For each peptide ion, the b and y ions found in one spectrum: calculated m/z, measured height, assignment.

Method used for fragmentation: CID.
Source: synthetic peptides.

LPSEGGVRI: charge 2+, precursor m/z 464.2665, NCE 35
1) 814.442	60 [y8]
2) 717.389	260 [y7]
3) 630.357	60 [y6]
4) 501.314	170 [y5]
5) 444.293	40 [y4]
6) 427.219	50 [b4]
7) 407.725	999 [y8(2+)]
8) 398.719	110 [b8(2+)]
9) 359.198	20 [y7(2+)]
10) 298.176	10 [b3]
11) 288.203	20 [y2]
12) 211.144	80 [b2]

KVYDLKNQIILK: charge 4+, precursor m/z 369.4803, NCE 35
1) 624.372	60 [y10(2+)]
2) 551.816	80 [b9(2+)]
3) 542.840	30 [y9(2+)]
4) 506.261	30 [b4]
5) 495.274	999 [b8(2+)]
6) 486.365	60 [y4]
7) 428.784	20 [y7(2+)]
8) 405.908	100 [b10(3+)]
9) 374.224	70 [b6(2+)]
10) 373.281	170 [y3]
11) 330.519	20 [b8(3+)]
12) 323.887	60 [y8(3+)]
13) 260.197	90 [y2]
14) 187.144	10 [y3(2+)]
15) 147.113	50 [y1]
16) 130.602	20 [y2(2+)]

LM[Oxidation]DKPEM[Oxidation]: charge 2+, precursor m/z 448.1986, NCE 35
1) 782.306	170 [y6]
2) 730.344	150 [b6]
3) 635.271	999 [y5]
4) 601.301	10 [b5]
5) 520.244	90 [y4]
6) 504.249	20 [b4]
7) 392.149	330 [y3]
8) 376.154	90 [b3]
9) 365.676	10 [b6(2+)]
10) 261.127	140 [b2]
11) 166.053	60 [y1]

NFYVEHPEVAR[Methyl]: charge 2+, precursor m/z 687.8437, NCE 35
1) 1186.553	90 [b10]
2) 1115.516	30 [b9]
3) 1113.569	230 [y9]
4) 1016.447	50 [b8]
5) 950.505	549 [y8]
6) 887.405	40 [b7]
7) 851.437	759 [y7]
8) 790.352	430 [b6]
9) 722.394	789 [y6]
10) 653.293	140 [b5]
11) 630.822	140 [y10(2+)]
12) 593.780	40 [b10(2+)]
13) 585.336	999 [y5]
14) 558.261	280 [b9(2+)]
15) 557.288	649 [y9(2+)]
16) 524.250	130 [b4]
17) 488.283	50 [y4]
18) 475.756	100 [y8(2+)]
19) 444.206	20 [b7(2+)]
20) 426.222	150 [y7(2+)]
21) 425.182	579 [b3]
22) 395.680	20 [b6(2+)]
23) 361.701	50 [y6(2+)]
24) 359.240	70 [y3]
25) 293.171	10 [y5(2+)]
26) 262.119	140 [b2]
27) 260.172	40 [y2]

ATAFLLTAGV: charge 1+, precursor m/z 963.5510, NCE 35
1) 846.472	719 [b9]
2) 791.466	40 [y8]
3) 789.451	999 [b8]
4) 720.429	20 [y7]
5) 718.413	220 [b7]
6) 617.366	260 [b6]
7) 573.361	40 [y6]
8) 504.282	40 [b5]
9) 460.277	40 [y5]